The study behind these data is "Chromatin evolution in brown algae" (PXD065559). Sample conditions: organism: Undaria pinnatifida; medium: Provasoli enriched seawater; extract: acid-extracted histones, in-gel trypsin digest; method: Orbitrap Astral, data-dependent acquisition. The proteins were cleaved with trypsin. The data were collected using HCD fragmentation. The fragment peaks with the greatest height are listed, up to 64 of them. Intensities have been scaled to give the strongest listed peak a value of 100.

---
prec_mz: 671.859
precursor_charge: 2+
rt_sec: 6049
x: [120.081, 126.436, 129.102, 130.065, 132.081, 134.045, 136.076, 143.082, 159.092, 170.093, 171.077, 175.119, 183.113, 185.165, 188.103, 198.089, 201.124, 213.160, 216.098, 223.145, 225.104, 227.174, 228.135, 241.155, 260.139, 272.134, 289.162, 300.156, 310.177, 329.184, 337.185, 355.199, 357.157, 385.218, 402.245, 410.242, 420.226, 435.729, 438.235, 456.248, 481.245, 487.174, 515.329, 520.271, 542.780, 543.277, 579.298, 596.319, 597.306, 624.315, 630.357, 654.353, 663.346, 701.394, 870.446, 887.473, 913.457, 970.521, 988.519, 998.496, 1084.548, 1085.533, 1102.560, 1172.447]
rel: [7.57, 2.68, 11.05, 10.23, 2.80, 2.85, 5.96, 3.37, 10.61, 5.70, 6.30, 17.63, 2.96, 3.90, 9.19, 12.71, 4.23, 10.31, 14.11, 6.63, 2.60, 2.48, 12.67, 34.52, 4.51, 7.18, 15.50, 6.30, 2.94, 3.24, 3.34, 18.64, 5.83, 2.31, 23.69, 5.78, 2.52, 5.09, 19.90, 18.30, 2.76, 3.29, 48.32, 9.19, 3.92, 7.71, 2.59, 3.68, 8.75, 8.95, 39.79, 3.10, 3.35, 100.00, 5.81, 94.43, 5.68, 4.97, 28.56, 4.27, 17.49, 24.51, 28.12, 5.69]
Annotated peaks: 175.119 y1 +R; 289.162 y2 +N; 402.245 y3 +I; 515.329 y4 +I; 630.357 y5 +D; 701.394 y6 +A; 887.473 y7 +W; 988.519 y8 +T; 1102.560 y9 +N; 241.155 b2 +(fo)-VI; 355.199 b3 +N; 456.248 b4 +T; 272.134 y2-17; 385.218 y3-17; 870.446 y7-17; 435.729 y7-17^2; 970.521 y8-18; 1084.548 y9-18; 1085.533 y9-17; 542.780 y9-18^2; 543.277 y9-17^2; 223.145 b2-18; 337.185 b3-18; 438.235 b4-18; 624.315 b5-18; 213.160 a2; 663.346 p-17^2; 188.103 internal NT-28; 198.089 internal NT-18; 216.098 internal NT; 227.174 internal II; 228.135 internal IN; 300.156 internal ADI; 329.184 internal INT; 159.092 imm. W
Call: (fo)-VINTWADIINR
Chance of being right: 0.90
Modifications: formylation on the N-terminus
Chemical formula: C60H95N17O18
Matched intensity: 82%
Backbone bonds with an ion: 9 of 10
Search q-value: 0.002